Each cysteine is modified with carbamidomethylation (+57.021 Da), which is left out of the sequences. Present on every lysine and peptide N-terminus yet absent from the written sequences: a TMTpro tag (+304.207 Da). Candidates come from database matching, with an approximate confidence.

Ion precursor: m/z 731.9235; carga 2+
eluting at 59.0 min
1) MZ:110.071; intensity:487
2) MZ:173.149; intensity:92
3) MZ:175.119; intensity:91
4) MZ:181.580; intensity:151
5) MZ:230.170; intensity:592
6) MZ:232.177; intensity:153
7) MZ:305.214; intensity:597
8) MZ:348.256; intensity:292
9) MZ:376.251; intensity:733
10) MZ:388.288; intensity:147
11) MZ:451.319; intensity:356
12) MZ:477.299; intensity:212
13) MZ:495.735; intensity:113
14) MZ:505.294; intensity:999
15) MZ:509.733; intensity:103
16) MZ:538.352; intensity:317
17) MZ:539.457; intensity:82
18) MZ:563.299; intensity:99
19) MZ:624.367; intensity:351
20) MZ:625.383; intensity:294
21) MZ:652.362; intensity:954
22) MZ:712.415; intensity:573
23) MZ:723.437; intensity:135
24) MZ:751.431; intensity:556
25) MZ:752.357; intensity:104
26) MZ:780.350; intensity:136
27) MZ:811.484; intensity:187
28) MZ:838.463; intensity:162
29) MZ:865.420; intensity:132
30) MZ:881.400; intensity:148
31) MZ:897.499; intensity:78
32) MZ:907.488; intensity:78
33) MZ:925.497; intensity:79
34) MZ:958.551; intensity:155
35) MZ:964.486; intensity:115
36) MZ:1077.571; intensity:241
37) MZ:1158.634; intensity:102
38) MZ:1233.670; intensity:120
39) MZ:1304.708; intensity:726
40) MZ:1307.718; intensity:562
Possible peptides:
  AEFVSSSK (0.99)
Formula: C53[13C]14H109N11[15N]4O20
Monoisotopic mass: 1461.8324 Da
Error: +0.0 ppm
Share of listed intensity explained: 61%
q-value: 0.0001
Protein: Leucine zipper transcription factor-like protein 1 (Lztfl1, Q9JHQ5)
Taxon: Mus musculus
Marked peaks:
m/z 451.32: y(1)
m/z 538.35: y(2)
m/z 625.38: y(3)
m/z 712.42: y(4)
m/z 811.48: y(5)
m/z 958.55: y(6)
m/z 376.25: b(1)
m/z 505.29: b(2)
m/z 652.36: b(3)
m/z 751.43: b(4)
m/z 838.46: b(5)
m/z 925.50: b(6)
m/z 907.49: b(6)-H2O
m/z 348.26: a(1)
m/z 477.30: a(2)
m/z 624.37: a(3)
m/z 723.44: a(4)
m/z 897.50: a(6)
m/z 305.21: whole tag
Likely co-fragmented peptide: EEGCTHVIVTTACGSLR (3+, m/z 732.04): y(1) 175.12, b(2) 563.30, b(4) 780.35, y(8) 865.42, b(5) 881.40, y(9) 964.49, y(10) 1077.57

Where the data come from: Taxonomy: Mus musculus. Recorded for this sample: material: chondrocytes; extract: total protein (unenriched); fraction: 07. Cleavage enzyme: trypsin. Run on Orbitrap Fusion Lumos.